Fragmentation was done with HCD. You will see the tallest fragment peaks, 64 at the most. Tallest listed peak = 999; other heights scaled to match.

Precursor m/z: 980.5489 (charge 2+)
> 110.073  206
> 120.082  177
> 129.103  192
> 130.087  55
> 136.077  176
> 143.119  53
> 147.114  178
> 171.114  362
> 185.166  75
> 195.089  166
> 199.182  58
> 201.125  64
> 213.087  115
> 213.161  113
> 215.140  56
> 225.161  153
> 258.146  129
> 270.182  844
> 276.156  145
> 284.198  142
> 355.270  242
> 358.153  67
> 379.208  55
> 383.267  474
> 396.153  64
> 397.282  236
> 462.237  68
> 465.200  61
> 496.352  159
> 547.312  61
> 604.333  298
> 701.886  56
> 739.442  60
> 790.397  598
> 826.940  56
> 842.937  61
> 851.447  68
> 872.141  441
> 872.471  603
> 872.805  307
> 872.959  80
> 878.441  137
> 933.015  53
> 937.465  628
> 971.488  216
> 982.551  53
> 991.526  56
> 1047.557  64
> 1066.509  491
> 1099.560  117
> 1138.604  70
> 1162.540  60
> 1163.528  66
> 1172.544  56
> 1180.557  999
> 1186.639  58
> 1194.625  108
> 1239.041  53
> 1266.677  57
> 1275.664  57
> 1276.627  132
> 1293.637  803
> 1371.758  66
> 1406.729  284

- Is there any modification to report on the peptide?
  None to report.

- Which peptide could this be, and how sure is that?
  {"KRVAVILNEFGEGSALEK": "99%"}

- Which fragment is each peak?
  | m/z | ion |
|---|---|
| 120.082 | Imm-F |
| 129.103 | y1-H2O |
| 130.087 | y1-NH3 |
| 143.119 | int(VA-CO) |
| 147.114 | y1 |
| 171.114 | int(VA) |
| 185.166 | int(VI-CO) |
| 213.161 | int(VI) |
| 258.146 | y2-H2O |
| 270.182 | int(VAV) |
| 276.156 | y2 |
| 284.198 | int(AVI) |
| 383.267 | int(VAVI) |
| 397.282 | int(AVIL) |
| 547.312 | y5 |
| 604.333 | y6 |
| 790.397 | y8 |
| 937.465 | y9 |
| 1066.509 | y10 |
| 1162.540 | y11-H2O |
| 1163.528 | y11-NH3 |
| 1180.557 | y11 |
| 1293.637 | y12 |
| 1406.729 | y13 |

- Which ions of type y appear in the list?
  y1, y2, y5, y6, y8, y9, y10, y11, y12 and y13.